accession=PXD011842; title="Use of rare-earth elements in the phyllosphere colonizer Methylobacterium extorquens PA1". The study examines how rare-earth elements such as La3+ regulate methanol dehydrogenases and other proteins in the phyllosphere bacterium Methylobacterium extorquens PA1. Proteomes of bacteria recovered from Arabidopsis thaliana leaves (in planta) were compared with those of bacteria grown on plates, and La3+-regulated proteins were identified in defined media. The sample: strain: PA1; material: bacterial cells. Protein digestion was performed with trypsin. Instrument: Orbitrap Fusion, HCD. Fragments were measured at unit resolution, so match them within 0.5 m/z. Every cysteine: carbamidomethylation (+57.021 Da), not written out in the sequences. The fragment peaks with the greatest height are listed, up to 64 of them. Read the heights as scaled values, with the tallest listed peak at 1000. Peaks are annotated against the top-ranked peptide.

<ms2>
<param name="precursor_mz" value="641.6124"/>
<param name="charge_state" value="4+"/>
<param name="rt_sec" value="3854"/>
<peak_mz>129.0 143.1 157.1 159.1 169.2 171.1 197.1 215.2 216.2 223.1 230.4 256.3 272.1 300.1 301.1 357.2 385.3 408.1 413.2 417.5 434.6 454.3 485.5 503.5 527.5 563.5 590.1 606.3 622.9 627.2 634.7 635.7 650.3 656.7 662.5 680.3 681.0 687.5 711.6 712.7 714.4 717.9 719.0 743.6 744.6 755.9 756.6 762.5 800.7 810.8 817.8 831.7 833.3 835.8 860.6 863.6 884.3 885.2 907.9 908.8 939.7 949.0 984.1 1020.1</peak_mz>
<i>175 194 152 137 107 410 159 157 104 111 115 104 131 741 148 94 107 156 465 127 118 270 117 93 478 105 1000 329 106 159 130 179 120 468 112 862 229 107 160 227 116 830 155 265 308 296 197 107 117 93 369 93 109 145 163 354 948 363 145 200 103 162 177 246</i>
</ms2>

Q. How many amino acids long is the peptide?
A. 25 residues long.

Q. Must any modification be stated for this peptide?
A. No, none.

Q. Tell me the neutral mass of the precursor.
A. 2562.420 Da; that is (m/z − 1.00728) times 4.

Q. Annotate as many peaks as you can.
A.
590.1,y17+++
884.3,y17++
680.3,y20+++
717.9,y21+++
300.1,b3
527.5,y5
656.7,y19+++
413.2,b4
171.1,b2
817.8,y24+++
743.6,y14++
143.1,a2
984.1,y19++
949.0,y18++
157.1,y1-H2O
835.8,y16++
272.1,a3

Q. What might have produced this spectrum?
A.
* LGEILAAEPAIKSPEHPVALPSPAR - confident